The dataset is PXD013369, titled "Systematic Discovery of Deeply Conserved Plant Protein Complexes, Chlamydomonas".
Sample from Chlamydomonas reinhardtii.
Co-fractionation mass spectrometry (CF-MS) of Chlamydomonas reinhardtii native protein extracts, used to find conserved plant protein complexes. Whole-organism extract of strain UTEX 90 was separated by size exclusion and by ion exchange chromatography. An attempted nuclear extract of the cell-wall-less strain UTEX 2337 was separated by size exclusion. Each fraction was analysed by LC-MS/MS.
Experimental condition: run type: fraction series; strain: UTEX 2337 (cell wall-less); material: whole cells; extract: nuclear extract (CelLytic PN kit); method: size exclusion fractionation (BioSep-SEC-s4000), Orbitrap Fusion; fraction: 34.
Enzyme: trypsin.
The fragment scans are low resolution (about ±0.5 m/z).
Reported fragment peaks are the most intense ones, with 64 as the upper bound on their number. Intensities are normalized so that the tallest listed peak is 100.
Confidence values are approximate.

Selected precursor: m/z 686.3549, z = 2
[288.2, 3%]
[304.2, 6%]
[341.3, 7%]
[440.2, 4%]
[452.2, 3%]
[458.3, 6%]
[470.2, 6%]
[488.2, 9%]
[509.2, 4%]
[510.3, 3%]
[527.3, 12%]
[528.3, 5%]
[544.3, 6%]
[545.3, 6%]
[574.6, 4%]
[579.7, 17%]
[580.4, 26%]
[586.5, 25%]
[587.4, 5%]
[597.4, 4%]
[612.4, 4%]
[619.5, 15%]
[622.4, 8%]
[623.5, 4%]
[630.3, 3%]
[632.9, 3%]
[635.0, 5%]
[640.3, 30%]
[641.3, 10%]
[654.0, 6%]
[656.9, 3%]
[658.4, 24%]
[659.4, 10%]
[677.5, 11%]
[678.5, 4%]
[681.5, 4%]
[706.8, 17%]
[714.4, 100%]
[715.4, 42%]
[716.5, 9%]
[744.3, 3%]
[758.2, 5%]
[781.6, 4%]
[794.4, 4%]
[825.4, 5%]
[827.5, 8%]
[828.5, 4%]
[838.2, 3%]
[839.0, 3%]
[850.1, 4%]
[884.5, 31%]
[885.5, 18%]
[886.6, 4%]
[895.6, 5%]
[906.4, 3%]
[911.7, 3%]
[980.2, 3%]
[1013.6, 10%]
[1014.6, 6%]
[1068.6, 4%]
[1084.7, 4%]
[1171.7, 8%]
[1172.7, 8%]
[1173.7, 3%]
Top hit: SISAEGLPEAIER
Certainty: confident, 99%
Mods: none
Elemental formula: C58H98N16O22
Precursor mass error: -6.5 ppm
Explained intensity: 64%
Cleavages seen: 7 of 12
Taxon: Chlamydomonas reinhardtii
Observed mass: 1370.695 Da
Ions assigned:
- b3, 288.2
- y2, 304.2
- b4-H2O, 341.3
- b5 or y4, 488.2
- b6-H2O, 527.3
- b6-H2O 13C, 528.3
- b6, 545.3
- y11 2+, 586.5
- a7, 630.3
- b7-H2O, 640.3
- b7-H2O 13C, 641.3
- b7, 658.4
- b7 13C, 659.4
- precursor-H2O 2+, 677.5
- y6, 714.4
- y6 13C, 715.4
- y7, 827.5
- y7 13C, 828.5
- y8, 884.5
- y8 13C, 885.5
- y9, 1013.6
- y9 13C, 1014.6
- b11, 1068.6
- y10, 1084.7
- y11, 1171.7